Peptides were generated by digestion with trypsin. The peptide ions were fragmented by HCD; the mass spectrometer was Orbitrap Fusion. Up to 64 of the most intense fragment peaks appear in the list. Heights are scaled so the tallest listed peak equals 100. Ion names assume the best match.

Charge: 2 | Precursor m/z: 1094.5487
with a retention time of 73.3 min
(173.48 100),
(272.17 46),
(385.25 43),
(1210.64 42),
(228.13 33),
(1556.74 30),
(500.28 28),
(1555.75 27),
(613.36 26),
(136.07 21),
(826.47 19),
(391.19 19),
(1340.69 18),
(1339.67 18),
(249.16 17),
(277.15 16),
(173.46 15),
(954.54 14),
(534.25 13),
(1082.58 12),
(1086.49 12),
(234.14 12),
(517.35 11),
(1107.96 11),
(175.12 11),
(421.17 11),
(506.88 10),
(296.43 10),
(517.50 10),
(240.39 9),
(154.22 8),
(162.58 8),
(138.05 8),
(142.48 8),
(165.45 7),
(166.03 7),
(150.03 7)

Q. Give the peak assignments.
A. 136.07 Imm-Y | 175.12 y1 | 228.13 b2 | 272.17 y2 | 385.25 y3 | 391.19 b3 | 421.17 QYE internal | 500.28 y4 | 534.25 QYEL internal | 613.36 y5 | 826.47 y7 | 954.54 y8 | 1082.58 y9 | 1210.64 y11 | 1339.67 y12 | 1340.69 y12 iso1 | 1555.75 y14 | 1556.74 y14 iso1

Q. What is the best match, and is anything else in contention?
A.
- VQYELSEEGAQQNVIDLPR (near certain, 99%)